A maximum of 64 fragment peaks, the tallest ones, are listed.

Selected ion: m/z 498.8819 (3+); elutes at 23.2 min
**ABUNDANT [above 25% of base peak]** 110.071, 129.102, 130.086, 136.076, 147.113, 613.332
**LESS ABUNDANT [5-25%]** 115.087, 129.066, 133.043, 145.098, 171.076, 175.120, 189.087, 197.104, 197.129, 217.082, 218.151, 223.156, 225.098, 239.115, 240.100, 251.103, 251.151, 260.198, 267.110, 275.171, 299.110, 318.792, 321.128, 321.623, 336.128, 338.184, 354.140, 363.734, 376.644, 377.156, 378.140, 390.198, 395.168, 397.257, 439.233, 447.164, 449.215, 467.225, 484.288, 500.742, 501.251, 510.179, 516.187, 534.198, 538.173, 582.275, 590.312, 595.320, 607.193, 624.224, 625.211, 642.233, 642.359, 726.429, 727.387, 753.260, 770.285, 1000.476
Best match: TDDYGSEHTVDGAK [99%]
Precursor mass error: -2.1 ppm
Intensity explained: 48%
Measured neutral mass: 1493.624 Da
Order not shown by the fragments: T1-D2, G5-E7, T9-V10
Marked peaks: H immonium (110.07); y1-H2O (129.10); y1 (147.11); Y immonium (136.08); y1-NH3 (130.09); SEH internal (354.14); y3 (275.17); a2 (189.09); y6 (590.31); b2 (217.08); SEH-H2O internal (336.13); y10²⁺ (500.74); EHTV internal (467.23); HTV internal (338.18); y10 (1000.48); y7 (727.39); y2 (218.15); y4 (390.20); y11²⁺ (582.28)

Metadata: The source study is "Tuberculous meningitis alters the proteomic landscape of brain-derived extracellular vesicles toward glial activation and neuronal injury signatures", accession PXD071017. The biological source of the sample is Oryctolagus cuniculus. Conditions of this sample: material: brain-derived extracellular vesicles. Proteolysis: trypsin. The instrument used was Orbitrap Exploris 240.